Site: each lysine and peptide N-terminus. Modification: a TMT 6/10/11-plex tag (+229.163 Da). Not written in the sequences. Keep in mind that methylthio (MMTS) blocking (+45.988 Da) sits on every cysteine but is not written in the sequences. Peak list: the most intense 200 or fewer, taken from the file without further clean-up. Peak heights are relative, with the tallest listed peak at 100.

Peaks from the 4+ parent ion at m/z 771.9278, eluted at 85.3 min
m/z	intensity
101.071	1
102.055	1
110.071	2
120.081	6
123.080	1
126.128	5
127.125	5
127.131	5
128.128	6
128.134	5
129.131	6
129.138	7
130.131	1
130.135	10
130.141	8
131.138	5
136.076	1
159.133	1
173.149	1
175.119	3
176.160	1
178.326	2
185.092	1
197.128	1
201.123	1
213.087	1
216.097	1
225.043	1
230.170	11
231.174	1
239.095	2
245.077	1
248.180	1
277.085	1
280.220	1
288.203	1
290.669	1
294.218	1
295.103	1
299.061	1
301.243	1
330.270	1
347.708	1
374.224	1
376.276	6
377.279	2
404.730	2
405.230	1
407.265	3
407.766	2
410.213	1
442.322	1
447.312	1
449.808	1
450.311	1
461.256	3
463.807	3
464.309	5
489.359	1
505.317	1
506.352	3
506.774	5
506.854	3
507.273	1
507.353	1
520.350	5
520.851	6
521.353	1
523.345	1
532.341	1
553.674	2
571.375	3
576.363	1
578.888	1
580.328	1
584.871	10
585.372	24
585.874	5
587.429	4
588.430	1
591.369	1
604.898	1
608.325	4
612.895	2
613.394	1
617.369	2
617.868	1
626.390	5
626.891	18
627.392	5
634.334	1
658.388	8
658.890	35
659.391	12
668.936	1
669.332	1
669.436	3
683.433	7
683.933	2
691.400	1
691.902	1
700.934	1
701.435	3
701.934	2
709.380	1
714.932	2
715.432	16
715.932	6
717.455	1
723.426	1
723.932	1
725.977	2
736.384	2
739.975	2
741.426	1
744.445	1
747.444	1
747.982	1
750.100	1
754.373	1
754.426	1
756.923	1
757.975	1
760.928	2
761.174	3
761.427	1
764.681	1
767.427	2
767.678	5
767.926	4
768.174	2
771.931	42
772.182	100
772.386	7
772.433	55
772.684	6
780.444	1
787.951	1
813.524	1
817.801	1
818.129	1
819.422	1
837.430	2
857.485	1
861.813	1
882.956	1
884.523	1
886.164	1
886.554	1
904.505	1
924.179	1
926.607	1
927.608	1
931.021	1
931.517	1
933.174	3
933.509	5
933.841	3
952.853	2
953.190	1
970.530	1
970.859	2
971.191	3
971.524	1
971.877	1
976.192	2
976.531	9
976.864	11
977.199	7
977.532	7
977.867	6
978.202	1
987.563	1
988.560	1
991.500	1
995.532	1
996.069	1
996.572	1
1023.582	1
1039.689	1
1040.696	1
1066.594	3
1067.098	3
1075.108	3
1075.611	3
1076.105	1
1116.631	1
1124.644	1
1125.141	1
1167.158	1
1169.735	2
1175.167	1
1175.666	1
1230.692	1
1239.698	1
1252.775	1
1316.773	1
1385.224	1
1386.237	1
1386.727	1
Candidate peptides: {"GSSFQTVSALFRENLNKLMTNLR": 0.90}
PTMs: only the fixed ones | Molecular formula: C130[13C]8H228N36[15N]2O39S | Precursor mass error: -4.4 ppm | Cleavages seen: 12 of 22 | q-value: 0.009 | Order not shown by the fragments: G1-S2, S8-A9, L10-R12, N14-L18, M19-N21
Fragment assignments: Imm-Q at 101.071, Imm-E at 102.055, Imm-F at 120.081, reporter at 126.128, reporter at 127.125, reporter at 127.131, reporter at 128.128, reporter at 128.134, reporter at 129.131, reporter at 129.138, reporter at 130.131, reporter at 130.135, reporter at 130.141, reporter at 131.138, y1 at 175.119, tag ion at 230.170, tag ion iso1 at 231.174, y2 at 288.203, b2 at 374.224, b3 at 461.256, a4 at 580.328, b4 at 608.325, y5 at 634.334, y10^2 at 723.426, y10^2 iso1 at 723.932, b5 at 736.384, y17^3 at 750.100, parent-H2O^4 at 767.427, parent-NH3^4 at 767.678, parent-NH3^4 iso1 at 767.926, parent-NH3^4 iso2 at 768.174, parent^4 at 771.931, parent^4 iso1 at 772.182, parent^4 iso2 at 772.433, parent^4 iso3 at 772.684, y11^2 at 787.951, b18^3 at 817.801, b18^3 iso1 at 818.129, b6-H2O at 819.422, b6 at 837.430, y12-NH3^2 at 857.485, y21^3 at 904.505, y13-NH3^2 at 931.021, y13-NH3^2 iso1 at 931.517, b21^3 at 933.174, b21^3 iso1 at 933.509, b21^3 iso2 at 933.841, y14-NH3^2 at 987.563, y14^2 at 996.069, y14^2 iso1 at 996.572, y16-NH3^2 at 1066.594, y16-NH3^2 iso1 at 1067.098, y16^2 at 1075.108, y16^2 iso1 at 1075.611, y16^2 iso2 at 1076.105, y17^2 at 1124.644, y17^2 iso1 at 1125.141, y18^2 at 1175.167, y18^2 iso1 at 1175.666, y19-NH3^2 at 1230.692

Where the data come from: Sample source (organism): Mus musculus. Tissue proteins extracted, trypsin digested, TMT 10-plex labeled and pooled; acetyl-lysine immunoaffinity enrichment, then TiO2 phosphopeptide enrichment of flow-through; 2D nanoLC-MS/MS on Dionex UltiMate 3000 with Orbitrap Fusion Lumos, MS2 quantification. Recorded for this sample: strain: C57BL/6J; material: quadriceps muscle; extract: TiO2 phosphopeptide enrichment (acetyl-lysine flow-through); sex: female; mixed groups: young, aged, aged + Corylin, pooled reference. The protein sample was treated with trypsin for digestion. MS used: Orbitrap Fusion Lumos.